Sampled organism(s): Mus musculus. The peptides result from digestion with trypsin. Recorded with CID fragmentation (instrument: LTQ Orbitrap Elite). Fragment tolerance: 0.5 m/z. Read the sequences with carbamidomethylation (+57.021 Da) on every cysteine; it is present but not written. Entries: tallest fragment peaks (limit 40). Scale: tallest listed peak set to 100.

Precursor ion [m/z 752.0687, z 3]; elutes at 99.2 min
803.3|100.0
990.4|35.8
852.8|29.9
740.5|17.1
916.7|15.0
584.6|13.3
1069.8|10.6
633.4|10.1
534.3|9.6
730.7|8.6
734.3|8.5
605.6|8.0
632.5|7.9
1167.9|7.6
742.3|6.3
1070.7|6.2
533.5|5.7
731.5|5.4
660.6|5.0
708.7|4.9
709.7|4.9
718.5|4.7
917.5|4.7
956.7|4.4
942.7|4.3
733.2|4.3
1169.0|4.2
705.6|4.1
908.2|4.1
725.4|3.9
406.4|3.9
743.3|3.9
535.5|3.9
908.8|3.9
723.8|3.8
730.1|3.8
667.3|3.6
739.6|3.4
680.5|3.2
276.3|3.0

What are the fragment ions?
ion	m/z
y6	680.5
y8	942.7
y10(2+)	584.6
y14(2+)	803.3
y16(2+)	916.7
y17(2+)	990.4
b2	276.3
b3-NH3	406.4
b4-NH3	534.3
b5-NH3	633.4
b6-NH3	730.7
b8-H2O	956.7
b9-H2O	1069.8
b12-H2O(2+)	705.6
y15(2+) or b14-H2O(2+)	852.8

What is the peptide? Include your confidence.
QFFQVPLNIPKDFFGETVK
Confidence in the match: 0.99
Alternative assignments: none

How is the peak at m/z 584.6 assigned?
m/z 584.6 is identified as y10(2+), representing the last 10 residues (PKDFFGETVK), charge 2+.

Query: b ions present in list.
b2.

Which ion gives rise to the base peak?
m/z 803.3, ion y14(2+), the last 14 residues (PLNIPKDFFGETVK), charge 2+.